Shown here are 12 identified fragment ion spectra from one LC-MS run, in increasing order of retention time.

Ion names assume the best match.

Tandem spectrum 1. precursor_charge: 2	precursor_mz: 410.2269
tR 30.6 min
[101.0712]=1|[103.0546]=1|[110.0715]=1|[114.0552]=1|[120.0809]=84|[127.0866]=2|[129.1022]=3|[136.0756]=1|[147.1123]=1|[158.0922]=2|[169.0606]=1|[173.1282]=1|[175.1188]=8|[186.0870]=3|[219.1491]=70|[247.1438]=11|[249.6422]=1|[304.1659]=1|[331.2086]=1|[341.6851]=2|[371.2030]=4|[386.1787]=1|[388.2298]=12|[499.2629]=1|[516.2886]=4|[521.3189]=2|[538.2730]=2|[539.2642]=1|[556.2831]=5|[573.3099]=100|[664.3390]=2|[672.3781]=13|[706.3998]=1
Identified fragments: {"175.1188": "y1 +R", "331.2086": "y3 +GV", "388.2298": "y4 +G", "516.2886": "y5 +Q", "573.3099": "y6 +G", "672.3781": "y7 +V", "247.1438": "b2 +FV", "304.1659": "b3 +G", "158.0922": "y1-NH3", "371.2030": "y4-NH3", "499.2629": "y5-NH3", "556.2831": "y6-NH3", "219.1491": "a2", "186.0870": "int(GQ)", "101.0712": "imm. Q", "120.0809": "imm. F"}
Best hit: FVGQGGVR
Probability: 0.99
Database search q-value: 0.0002 | Measured neutral mass: 818.439 Da

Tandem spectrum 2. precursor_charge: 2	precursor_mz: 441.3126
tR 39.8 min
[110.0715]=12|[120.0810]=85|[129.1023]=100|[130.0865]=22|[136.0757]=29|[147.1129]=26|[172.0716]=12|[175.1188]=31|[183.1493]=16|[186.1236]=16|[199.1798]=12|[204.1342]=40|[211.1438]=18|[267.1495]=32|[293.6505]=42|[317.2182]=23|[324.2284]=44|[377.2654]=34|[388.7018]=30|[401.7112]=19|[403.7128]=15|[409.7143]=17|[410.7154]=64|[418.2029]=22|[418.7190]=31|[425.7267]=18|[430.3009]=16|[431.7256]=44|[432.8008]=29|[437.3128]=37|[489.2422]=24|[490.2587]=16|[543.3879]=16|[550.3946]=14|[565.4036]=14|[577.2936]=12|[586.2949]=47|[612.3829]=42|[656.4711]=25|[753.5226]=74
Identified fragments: {"147.1129": "y1 +K", "204.1342": "y2 +G", "317.2182": "y3 +I", "430.3009": "y4 +I", "543.3879": "y5 +L", "656.4711": "y6 +L", "753.5226": "y7 +P", "377.2654": "y7++", "565.4036": "b5", "129.1023": "y1-H2O", "130.0865": "y1-NH3", "186.1236": "y2-H2O", "432.8008": "precursor-NH3++", "324.2284": "int(PLL)", "437.3128": "int(PLLI)", "550.3946": "int(PLLII)"}
Best hit: KPLLIIGK
Probability: 0.99
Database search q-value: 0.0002 | Measured neutral mass: 880.611 Da

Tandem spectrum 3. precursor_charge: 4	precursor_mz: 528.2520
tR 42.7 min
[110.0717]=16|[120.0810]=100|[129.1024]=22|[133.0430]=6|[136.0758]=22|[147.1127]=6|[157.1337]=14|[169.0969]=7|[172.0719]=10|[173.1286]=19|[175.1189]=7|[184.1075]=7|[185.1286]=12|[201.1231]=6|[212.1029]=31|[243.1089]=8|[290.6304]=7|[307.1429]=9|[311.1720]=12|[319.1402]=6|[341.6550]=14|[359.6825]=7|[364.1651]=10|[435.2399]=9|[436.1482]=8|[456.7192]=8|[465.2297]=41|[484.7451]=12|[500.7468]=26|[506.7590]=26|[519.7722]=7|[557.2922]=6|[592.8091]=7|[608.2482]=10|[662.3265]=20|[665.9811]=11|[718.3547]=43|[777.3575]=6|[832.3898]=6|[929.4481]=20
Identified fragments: {"147.1127": "y1 +K", "307.1429": "y2 +C(cam)", "435.2399": "y3 +K", "718.3547": "y6 +PAD", "359.6825": "y6++", "832.3898": "y7 +N", "929.4481": "y8 +P", "465.2297": "y8++", "500.7468": "y9++ +A", "557.2922": "y10++ +L", "592.8091": "y11++ +A", "608.2482": "b5", "129.1024": "y1-H2O", "456.7192": "y8-NH3++", "133.0430": "a1", "157.1337": "int(AL-CO)", "169.0969": "int(AP)", "172.0719": "int(GN)", "184.1075": "int(PN-CO)", "185.1286": "int(AL)", "212.1029": "int(PN)", "243.1089": "int(GNA)", "319.1402": "int(FGN)", "120.0810": "imm. F"}
Best hit: C(cam)KDGFFGNALAPNPADKC(cam)K
Probability: 0.99
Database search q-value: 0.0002 | Measured neutral mass: 2108.979 Da

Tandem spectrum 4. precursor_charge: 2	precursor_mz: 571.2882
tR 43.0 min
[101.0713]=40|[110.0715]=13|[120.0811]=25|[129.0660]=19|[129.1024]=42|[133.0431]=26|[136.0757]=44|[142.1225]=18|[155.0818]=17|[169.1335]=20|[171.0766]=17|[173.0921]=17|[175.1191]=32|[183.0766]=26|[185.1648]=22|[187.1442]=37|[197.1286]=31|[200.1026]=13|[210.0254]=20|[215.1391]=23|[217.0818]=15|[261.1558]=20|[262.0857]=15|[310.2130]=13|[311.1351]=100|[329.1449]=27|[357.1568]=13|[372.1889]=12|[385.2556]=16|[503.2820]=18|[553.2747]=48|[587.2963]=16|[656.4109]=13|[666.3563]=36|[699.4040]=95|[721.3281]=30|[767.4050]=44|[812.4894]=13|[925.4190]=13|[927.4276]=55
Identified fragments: {"175.1191": "y1 +R", "553.2747": "y5", "666.3563": "y6 +L", "767.4050": "y7 +T", "927.4276": "y8 +C(cam)", "215.1391": "b2 +LT", "197.1286": "b2-H2O", "357.1568": "b3-H2O", "187.1442": "a2", "120.0811": "imm. F", "133.0431": "imm. C(cam)"}
Best hit: LTC(cam)TLSSGFR
Probability: 0.99
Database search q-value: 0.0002 | Measured neutral mass: 1140.562 Da
Probable second peptide in the scan: EAQLPVIENK (2+), giving y2 261.1558, b3 329.1449, y4 503.2820, y6 699.4040, y7 812.4894

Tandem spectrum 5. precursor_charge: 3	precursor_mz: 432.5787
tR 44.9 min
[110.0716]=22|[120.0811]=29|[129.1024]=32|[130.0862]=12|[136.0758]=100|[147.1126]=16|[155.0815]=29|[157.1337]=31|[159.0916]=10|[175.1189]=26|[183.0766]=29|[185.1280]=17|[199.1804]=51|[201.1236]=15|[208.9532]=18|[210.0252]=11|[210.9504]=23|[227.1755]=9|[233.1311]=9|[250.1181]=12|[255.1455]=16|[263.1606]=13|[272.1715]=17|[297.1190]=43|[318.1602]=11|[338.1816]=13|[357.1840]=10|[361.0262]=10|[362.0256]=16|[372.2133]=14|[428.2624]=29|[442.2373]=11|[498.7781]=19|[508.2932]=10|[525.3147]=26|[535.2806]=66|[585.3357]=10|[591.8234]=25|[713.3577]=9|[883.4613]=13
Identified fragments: {"175.1189": "y1 +R", "272.1715": "y2 +P", "428.2624": "y4 +GV", "525.3147": "y5 +P", "263.1606": "y5++", "535.2806": "y9++", "591.8234": "y10++ +I", "227.1755": "b2 +LI", "585.3357": "b5 +SRD", "255.1455": "y2-NH3", "508.2932": "y5-NH3", "199.1804": "a2", "159.0916": "imm. W"}
Best hit: LISRDWPGVPR
Probability: 0.99
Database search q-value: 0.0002 | Measured neutral mass: 1294.714 Da

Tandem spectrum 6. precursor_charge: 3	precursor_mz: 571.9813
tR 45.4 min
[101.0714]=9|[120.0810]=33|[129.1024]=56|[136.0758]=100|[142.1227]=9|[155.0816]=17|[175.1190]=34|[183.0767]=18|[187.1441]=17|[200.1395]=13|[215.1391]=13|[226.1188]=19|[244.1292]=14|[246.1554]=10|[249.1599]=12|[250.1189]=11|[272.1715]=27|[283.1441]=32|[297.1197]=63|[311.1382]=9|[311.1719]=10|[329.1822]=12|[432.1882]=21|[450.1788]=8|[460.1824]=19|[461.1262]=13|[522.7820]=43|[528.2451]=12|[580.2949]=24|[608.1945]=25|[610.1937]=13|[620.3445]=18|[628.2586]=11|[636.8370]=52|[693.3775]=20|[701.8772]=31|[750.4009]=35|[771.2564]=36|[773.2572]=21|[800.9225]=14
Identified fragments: {"175.1190": "y1 +R", "522.7820": "y10++", "580.2949": "y11++ +D", "636.8370": "y12++ +L", "693.3775": "y13++ +I", "750.4009": "y14++ +N", "800.9225": "y15++ +T", "215.1391": "b2 +LT", "329.1822": "b3 +N", "311.1719": "b3-H2O", "187.1441": "a2"}
Best hit: LTNILDGGAENTALRR
Probability: 0.90
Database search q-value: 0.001 | Measured neutral mass: 1712.922 Da

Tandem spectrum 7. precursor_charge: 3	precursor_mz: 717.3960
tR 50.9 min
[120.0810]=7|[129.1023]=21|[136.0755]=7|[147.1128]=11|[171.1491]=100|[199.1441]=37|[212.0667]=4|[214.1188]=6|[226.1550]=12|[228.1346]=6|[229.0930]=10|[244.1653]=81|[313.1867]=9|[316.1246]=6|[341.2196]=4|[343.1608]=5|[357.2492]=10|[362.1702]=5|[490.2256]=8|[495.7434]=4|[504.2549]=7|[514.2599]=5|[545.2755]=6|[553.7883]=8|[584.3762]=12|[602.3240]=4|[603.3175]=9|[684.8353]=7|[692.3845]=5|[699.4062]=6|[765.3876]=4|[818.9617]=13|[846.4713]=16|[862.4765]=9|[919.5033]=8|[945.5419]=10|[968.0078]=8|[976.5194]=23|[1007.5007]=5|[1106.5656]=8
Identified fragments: {"147.1128": "y1 +K", "244.1653": "y2 +P", "357.2492": "y3 +I", "584.3762": "y5 +VQ", "699.4062": "y6 +D", "846.4713": "y7 +F", "945.5419": "y8 +V", "692.3845": "y12++", "818.9617": "y14++ +PR", "862.4765": "y15++ +S", "919.5033": "y16++ +N", "976.5194": "y17++ +N", "199.1441": "b2 +VV", "313.1867": "b3 +N", "514.2599": "b5 +NS", "1106.5656": "b10", "553.7883": "b10++", "603.3175": "b11++ +V", "129.1023": "y1-H2O", "226.1550": "y2-H2O", "968.0078": "y17-NH3++", "545.2755": "b10-NH3++", "171.1491": "a2", "214.1188": "int(VN)", "228.1346": "int(VQ)", "229.0930": "int(NN)", "316.1246": "int(NNS)", "341.2196": "int(VQI)", "343.1608": "int(DVQ)", "362.1702": "int(VFD)", "490.2256": "int(FDVQ)", "120.0810": "imm. F"}
Best hit: VVNNSPRPQNVVFDVQIPK
Probability: 0.99
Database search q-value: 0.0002 | Measured neutral mass: 2149.166 Da

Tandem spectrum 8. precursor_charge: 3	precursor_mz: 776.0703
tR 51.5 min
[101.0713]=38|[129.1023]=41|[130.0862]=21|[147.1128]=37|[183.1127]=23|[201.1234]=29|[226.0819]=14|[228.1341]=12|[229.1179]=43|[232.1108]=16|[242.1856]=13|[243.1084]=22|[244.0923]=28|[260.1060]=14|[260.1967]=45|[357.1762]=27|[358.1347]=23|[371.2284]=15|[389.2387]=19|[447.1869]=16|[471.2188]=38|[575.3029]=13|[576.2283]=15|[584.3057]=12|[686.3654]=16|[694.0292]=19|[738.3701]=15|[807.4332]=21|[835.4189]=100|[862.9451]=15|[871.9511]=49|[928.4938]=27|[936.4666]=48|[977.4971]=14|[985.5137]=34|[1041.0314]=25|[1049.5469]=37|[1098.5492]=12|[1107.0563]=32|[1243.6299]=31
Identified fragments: {"147.1128": "y1 +K", "260.1967": "y2 +L", "389.2387": "y3 +E", "575.3029": "y5 +AD", "738.3701": "y6 +Y", "835.4189": "y7 +P", "936.4666": "y8 +T", "1049.5469": "y9 +L", "1243.6299": "y11 +GH", "686.3654": "y12++ +K", "807.4332": "y14++ +EL", "871.9511": "y15++ +E", "928.4938": "y16++ +I", "985.5137": "y17++ +N", "1107.0563": "y19++ +DQ", "229.1179": "b2 +ID", "357.1762": "b3 +Q", "471.2188": "b4 +N", "584.3057": "b5 +I", "129.1023": "y1-H2O", "130.0862": "y1-NH3", "242.1856": "y2-H2O", "371.2284": "y3-H2O", "862.9451": "y15-H2O++", "1041.0314": "y18-NH3++", "1098.5492": "y19-NH3++", "201.1234": "a2", "228.1341": "int(NI)", "243.1084": "int(QN)", "244.0923": "int(DQ)", "358.1347": "int(DQN)", "447.1869": "int(PYAD)", "576.2283": "int(PYADE)", "101.0713": "imm. Q"}
Best hit: IDQNIEELKGHLTPYADELK
Probability: 0.99
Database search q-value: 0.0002 | Measured neutral mass: 2325.189 Da

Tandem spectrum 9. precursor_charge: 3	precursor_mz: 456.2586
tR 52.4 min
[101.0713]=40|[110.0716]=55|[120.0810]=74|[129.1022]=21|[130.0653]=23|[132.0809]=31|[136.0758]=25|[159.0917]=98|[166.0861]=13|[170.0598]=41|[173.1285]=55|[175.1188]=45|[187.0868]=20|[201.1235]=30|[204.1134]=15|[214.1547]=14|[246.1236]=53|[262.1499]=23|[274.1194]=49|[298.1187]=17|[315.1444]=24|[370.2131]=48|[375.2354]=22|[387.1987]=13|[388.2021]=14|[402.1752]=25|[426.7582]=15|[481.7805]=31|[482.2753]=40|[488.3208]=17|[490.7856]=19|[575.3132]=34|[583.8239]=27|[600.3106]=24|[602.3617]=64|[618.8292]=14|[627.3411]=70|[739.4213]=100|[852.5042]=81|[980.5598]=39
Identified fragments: {"175.1188": "y1 +R", "262.1499": "y2 +S", "375.2354": "y3 +I", "488.3208": "y4 +L", "602.3617": "y5 +N", "739.4213": "y6 +H", "370.2131": "y6++", "852.5042": "y7 +L", "426.7582": "y7++", "980.5598": "y8 +Q", "490.7856": "y8++", "583.8239": "y9++ +W", "627.3411": "y10++ +S", "201.1235": "b2 +IS", "387.1987": "b3 +W", "481.7805": "y8-H2O++", "482.2753": "y8-NH3++", "575.3132": "y9-NH3++", "618.8292": "y10-NH3++", "173.1285": "a2", "246.1236": "int(SW-CO)", "274.1194": "int(SW)", "315.1444": "int(WQ)", "402.1752": "int(SWQ)", "101.0713": "imm. Q", "110.0716": "imm. H", "159.0917": "imm. W"}
Best hit: ISWQLHNLISR
Probability: 0.99
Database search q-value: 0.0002 | Measured neutral mass: 1365.754 Da

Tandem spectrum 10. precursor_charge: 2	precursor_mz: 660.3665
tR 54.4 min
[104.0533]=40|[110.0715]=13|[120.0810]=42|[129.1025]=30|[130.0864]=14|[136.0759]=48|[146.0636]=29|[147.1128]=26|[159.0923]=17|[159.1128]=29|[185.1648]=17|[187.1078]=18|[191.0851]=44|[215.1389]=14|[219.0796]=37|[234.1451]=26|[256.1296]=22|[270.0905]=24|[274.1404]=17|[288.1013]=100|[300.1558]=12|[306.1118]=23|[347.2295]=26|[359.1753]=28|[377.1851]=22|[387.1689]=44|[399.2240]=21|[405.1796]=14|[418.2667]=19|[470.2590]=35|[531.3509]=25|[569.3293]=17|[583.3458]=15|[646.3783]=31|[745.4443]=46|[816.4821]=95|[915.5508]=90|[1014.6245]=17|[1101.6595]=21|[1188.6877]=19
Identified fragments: {"147.1128": "y1 +K", "234.1451": "y2 +S", "347.2295": "y3 +I", "418.2667": "y4 +A", "531.3509": "y5 +L", "646.3783": "y6 +D", "745.4443": "y7 +V", "816.4821": "y8 +A", "915.5508": "y9 +V", "1014.6245": "y10 +V", "1101.6595": "y11 +S", "1188.6877": "y12 +S", "219.0796": "b2 +MS", "306.1118": "b3 +S", "405.1796": "b4 +V", "129.1025": "y1-H2O", "130.0864": "y1-NH3", "288.1013": "b3-H2O", "387.1689": "b4-H2O", "191.0851": "a2", "377.1851": "a4", "159.1128": "int(SV-CO)", "187.1078": "int(SV)", "256.1296": "int(SSV-H2O)", "274.1404": "int(SSV)", "300.1558": "int(DLA)", "399.2240": "int(AVDL)", "104.0533": "imm. M"}
Best hit: MSSVVAVDLAISK
Probability: 0.99
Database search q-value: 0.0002 | Measured neutral mass: 1318.718 Da

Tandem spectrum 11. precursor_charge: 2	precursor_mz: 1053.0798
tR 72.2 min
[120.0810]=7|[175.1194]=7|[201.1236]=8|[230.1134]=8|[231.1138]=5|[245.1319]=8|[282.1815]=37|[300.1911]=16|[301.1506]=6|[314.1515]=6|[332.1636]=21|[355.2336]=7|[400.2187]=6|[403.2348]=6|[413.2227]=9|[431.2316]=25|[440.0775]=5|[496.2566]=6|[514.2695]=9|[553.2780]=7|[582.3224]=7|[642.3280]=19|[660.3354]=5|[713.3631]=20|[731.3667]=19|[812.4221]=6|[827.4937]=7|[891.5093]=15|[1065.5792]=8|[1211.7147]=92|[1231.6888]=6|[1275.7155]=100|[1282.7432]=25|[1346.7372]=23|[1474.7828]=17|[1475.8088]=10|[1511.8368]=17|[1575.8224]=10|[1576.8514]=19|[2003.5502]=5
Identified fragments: {"175.1194": "y1 +R", "891.5093": "y7", "1065.5792": "y9 +SS", "1275.7155": "y11 +PI", "1346.7372": "y12 +A", "1474.7828": "y14 +GA", "300.1911": "b3 +VSL", "431.2316": "b4 +M", "1211.7147": "y11-CH4SO", "1282.7432": "y12-CH4SO", "282.1815": "b3-H2O", "413.2227": "b4-H2O", "812.4221": "b9-H2O", "403.2348": "a4", "201.1236": "int(SL)", "230.1134": "int(TGA)", "231.1138": "int(MV)", "245.1319": "int(LM)", "301.1506": "int(TGAA)", "314.1515": "int(SLM-H2O)", "332.1636": "int(SLM)", "120.0810": "imm. F"}
Best hit: VSLMVTGAAPISSPVLM(ox)FLR
Probability: 0.90
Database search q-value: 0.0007 | Measured neutral mass: 2104.145 Da

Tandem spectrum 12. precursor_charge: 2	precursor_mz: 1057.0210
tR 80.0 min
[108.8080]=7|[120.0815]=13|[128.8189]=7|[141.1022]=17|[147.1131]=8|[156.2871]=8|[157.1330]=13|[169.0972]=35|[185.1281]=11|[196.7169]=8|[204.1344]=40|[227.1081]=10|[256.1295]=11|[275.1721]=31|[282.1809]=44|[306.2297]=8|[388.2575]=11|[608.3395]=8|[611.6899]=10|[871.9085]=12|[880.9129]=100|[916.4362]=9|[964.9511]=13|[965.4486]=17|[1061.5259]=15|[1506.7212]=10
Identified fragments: {"147.1131": "y1 +K", "204.1344": "y2 +G", "275.1721": "y3 +A", "388.2575": "y4 +L", "1061.5259": "y9", "880.9129": "y15++", "916.4362": "y16++ +A", "964.9511": "y17++ +P", "185.1281": "b2 +AL", "282.1809": "b3 +P", "608.3395": "b7", "871.9085": "y15-H2O++", "157.1330": "a2", "141.1022": "int(PA-CO)", "169.0972": "int(PA)", "256.1295": "int(PGT)", "120.0815": "imm. F", "965.4486": "y17++ isotope"}
Best hit: ALPAPGTWEEYFESFLAGK
Probability: 0.99
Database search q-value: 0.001 | Measured neutral mass: 2112.027 Da

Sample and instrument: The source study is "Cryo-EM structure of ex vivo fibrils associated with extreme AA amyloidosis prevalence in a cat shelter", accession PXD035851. Source species: Felis catus. Recorded for this sample: strain: domestic short hair; material: kidney; health: AA amyloidosis with renal failure; setting: animal shelter. Cleaved with trypsin. Tandem mass spectra were obtained on Q Exactive by means of HCD fragmentation.